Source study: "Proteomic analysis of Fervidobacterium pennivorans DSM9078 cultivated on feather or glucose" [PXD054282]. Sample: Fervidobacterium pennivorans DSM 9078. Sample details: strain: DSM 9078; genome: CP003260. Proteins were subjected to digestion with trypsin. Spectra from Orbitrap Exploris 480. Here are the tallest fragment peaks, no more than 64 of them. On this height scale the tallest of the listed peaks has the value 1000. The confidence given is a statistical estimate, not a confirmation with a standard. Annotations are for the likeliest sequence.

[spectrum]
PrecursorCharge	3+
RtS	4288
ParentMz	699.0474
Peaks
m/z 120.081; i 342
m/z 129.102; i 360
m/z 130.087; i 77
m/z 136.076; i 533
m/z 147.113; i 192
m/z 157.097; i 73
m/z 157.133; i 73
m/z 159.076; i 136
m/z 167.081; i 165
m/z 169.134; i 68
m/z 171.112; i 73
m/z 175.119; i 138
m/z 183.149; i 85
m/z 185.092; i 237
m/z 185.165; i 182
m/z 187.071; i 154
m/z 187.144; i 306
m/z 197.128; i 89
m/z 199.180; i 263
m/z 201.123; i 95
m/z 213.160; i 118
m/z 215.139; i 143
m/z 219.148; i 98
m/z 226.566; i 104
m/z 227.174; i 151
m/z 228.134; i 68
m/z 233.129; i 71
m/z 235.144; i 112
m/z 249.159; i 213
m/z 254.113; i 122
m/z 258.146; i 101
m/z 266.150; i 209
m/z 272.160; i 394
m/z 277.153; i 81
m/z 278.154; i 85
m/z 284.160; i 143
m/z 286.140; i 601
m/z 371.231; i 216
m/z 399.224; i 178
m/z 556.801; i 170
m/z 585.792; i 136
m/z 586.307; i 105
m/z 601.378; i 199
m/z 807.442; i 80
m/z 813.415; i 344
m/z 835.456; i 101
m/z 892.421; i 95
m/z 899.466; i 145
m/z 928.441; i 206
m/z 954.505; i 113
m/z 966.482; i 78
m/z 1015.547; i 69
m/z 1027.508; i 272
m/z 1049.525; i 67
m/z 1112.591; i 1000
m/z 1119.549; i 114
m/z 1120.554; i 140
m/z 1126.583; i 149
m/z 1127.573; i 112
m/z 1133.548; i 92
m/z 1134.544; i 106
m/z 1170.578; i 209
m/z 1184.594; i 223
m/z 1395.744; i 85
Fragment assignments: 1112.591: y9, 286.140: b3, 136.076: imm Y, 129.102: y1-H2O, 371.231: a4, 266.150: internal PSV-H2O, 601.378: y5, 147.113: y1, 399.224: b4, 556.801: y9 2+, 187.071: b2, 284.160: internal PSV, 159.076: a2, 835.456: y7-NH3, 258.146: a3, 278.154: y2, 1395.744: y12, 130.087: y1-NH3, 1015.547: y8
Sequences that fit:
- ADVILTSPSVPYNHPILMK | secure, 99%
Monoisotopic mass: 2094.1183 Da
Error: +1.0 ppm
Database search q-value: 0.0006
Termini: one end was not made by the enzyme
Residues whose order the peaks leave open: A1-D2, L5-S7, P8-V10, Y12-H14, P15-L17